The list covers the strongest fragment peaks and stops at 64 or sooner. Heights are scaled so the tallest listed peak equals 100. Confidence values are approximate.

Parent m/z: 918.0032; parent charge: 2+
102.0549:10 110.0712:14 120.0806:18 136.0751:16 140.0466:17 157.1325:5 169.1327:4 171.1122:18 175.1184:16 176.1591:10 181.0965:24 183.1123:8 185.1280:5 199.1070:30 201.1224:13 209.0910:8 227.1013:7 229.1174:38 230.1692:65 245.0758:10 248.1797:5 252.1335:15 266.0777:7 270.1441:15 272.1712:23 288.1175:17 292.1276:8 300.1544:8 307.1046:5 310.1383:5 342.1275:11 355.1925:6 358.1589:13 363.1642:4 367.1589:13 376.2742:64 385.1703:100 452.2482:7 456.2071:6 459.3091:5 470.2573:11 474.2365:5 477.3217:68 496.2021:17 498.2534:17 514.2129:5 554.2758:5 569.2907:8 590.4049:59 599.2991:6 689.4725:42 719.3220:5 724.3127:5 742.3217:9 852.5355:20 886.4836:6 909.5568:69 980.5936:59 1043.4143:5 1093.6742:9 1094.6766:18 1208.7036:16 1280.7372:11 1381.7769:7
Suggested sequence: LDEPTADIAGYVLTK[TMT6plex] (confidence 99%)
PTMs: a TMT 6/10/11-plex tag on K15 | Molecular formula: C80[13C]4H136N17[15N]O27 | Calculated mass: 1833.9927 Da | Precursor mass error: -0.5 ppm | Explained intensity: 77% | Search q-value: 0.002 | Protein match: Uncharacterized protein (NEMVEDRAFT_v1g233699, A7SXL2) | Position in protein: 109-123 | Protein's organism: Nematostella vectensis | Observed mass: 1833.992 Da | Residues whose order the peaks leave open: L1-D2, P4-A6
Peaks accounted for:
ion	m/z
y1+	376.2742
y2+	477.3217
y3+	590.4049
y4+	689.4725
y5+	852.5355
y6+	909.5568
y7+	980.5936
y8+	1093.6742
y9+	1208.7036
b2+	229.1174
b3+	358.1589
b7+	742.3217
y2-H2O+	459.3091
b7-H2O+	724.3127
a2+	201.1224
int. IA-CO	157.1325
int. PT-CO	171.1122
int. PT-H2O	181.0965
int. IA	185.1280
int. PT	199.1070
int. EP-H2O	209.0910
int. EP	227.1013
int. DE	245.0758
int. PTA-H2O	252.1335
int. PTA	270.1441
int. TAD	288.1175
int. AGY	292.1276
int. ADI	300.1544
int. DEP	342.1275
int. PTAD	385.1703
int. PTADI	498.2534
int. PTADIA	569.2907
immonium E	102.0549
immonium Y	136.0751
cleaved tag	230.1692

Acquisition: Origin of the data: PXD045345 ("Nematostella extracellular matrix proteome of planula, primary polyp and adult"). Species of origin: Nematostella vectensis. Conditions of this sample: material: decellularized mesoglea (extracellular matrix). Proteolysis was carried out with trypsin. What were the spectra measured on? Q Exactive.